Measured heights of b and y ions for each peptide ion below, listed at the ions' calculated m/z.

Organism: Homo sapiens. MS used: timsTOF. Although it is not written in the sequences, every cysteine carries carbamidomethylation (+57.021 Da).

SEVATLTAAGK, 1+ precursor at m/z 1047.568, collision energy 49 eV
316.15 | 1000 b(3)+
447.26 | 340 y(5)+
488.24 | 377 b(5)+
661.39 | 349 y(7)+
702.37 | 557 b(7)+
773.40 | 500 b(8)+
844.44 | 915 b(9)+
901.46 | 698 b(10)+

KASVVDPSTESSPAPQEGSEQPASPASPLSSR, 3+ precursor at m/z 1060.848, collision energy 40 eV
599.31 | 1000 y(12)++
600.34 | 504 b(6)+
735.86 | 847 y(15)++
814.44 | 712 y(8)+
901.47 | 414 y(9)+
912.94 | 856 y(18)++
972.51 | 514 y(10)+
996.98 | 162 y(20)++
1069.56 | 478 y(11)+
1140.53 | 604 b(23)++
1291.10 | 604 y(26)++
1356.66 | 81 b(14)+

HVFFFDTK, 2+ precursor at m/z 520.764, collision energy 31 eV
248.16 | 593 y(2)+
384.20 | 648 b(3)+
510.26 | 398 y(4)+
657.32 | 852 y(5)+
678.34 | 676 b(5)+
793.37 | 222 b(6)+
804.39 | 1000 y(6)+
903.46 | 602 y(7)+